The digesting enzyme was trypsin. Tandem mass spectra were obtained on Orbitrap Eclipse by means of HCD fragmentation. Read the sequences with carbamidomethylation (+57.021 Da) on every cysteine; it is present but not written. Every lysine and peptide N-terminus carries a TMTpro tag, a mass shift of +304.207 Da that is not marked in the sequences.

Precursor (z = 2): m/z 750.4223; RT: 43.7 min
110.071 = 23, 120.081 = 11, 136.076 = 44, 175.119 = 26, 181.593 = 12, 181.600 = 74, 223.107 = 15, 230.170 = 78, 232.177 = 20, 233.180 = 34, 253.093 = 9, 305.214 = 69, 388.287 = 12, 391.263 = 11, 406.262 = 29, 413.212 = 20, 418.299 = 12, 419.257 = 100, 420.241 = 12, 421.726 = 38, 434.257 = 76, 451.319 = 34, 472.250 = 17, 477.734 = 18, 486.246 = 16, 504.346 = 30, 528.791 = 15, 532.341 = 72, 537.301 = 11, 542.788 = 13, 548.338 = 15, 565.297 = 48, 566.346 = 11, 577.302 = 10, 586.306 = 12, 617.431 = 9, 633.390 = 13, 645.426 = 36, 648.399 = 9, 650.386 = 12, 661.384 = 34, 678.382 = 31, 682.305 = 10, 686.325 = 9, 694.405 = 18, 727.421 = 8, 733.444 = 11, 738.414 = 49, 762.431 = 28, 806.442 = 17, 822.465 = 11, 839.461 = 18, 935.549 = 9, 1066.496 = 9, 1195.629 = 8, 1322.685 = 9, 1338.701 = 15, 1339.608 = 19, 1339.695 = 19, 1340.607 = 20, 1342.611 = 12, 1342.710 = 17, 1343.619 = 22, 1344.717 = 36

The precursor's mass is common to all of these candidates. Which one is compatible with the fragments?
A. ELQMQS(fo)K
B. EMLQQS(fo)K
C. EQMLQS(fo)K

Answer: B (EMLQQS(fo)K). Matched ions (b and y): 5 for A, 9 for B and 5 for C.

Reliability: 0.90
Fragment matches:
305.214 → tag ion
406.262 → a1
434.257 → b1
451.319 → y1
537.301 → a2
548.338 → y2-H2O
565.297 → b2
566.346 → y2
650.386 → a3
678.382 → b3
694.405 → y3
806.442 → b4
822.465 → y4
935.549 → y5